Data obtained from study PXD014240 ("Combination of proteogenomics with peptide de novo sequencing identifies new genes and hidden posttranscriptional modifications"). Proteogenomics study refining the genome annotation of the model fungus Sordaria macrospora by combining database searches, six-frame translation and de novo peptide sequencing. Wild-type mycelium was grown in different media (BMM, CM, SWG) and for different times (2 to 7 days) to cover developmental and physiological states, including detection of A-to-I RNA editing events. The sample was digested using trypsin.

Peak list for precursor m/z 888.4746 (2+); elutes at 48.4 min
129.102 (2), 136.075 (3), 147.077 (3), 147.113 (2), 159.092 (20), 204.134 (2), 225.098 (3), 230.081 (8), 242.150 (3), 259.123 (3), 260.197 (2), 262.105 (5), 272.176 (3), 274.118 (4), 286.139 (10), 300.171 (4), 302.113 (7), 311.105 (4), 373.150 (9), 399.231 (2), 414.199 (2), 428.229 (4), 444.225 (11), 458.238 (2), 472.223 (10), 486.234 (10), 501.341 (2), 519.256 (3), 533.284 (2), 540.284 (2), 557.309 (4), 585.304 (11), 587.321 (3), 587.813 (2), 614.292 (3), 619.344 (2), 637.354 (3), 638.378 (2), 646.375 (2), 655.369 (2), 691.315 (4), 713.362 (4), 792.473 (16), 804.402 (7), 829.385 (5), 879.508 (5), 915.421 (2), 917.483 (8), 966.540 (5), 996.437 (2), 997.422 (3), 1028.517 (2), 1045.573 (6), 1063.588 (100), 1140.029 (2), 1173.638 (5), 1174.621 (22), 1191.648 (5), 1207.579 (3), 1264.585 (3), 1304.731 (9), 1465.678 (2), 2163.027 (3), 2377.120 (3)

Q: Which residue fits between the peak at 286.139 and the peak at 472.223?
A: The peaks are 186.084 apart, matching tryptophan (W) with residue mass 186.079.

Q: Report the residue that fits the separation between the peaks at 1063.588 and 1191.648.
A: Spacing 128.060 -> glutamine (Q), residue mass 128.059.

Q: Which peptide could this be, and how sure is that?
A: {"VADWLQPSSPGHQILK": "99%"}

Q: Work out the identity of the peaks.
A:
| m/z | ion |
|---|---|
| 129.102 | y1-H2O |
| 147.113 | y1 |
| 159.092 | W immonium |
| 242.150 | internal-LQ |
| 260.197 | y2 |
| 272.176 | internal-WL-CO |
| 274.118 | internal-DW-CO |
| 286.139 | b3 |
| 300.171 | internal-WL |
| 302.113 | internal-DW |
| 373.150 | internal-ADW |
| 428.229 | internal-WLQ |
| 444.225 | a4 |
| 472.223 | b4 |
| 486.234 | internal-ADWL |
| 501.341 | y4 |
| 533.284 | internal-PGHQI |
| 557.309 | a5 |
| 585.304 | b5 |
| 587.321 | y11-H2O(2+) |
| 587.813 | y11-NH3(2+) |
| 713.362 | b6 |
| 792.473 | y7 |
| 879.508 | y8 |
| 966.540 | y9 |
| 1045.573 | y10-H2O |
| 1063.588 | y10 |
| 1173.638 | y11-H2O |
| 1174.621 | y11-NH3 |
| 1191.648 | y11 |
| 1304.731 | y12 |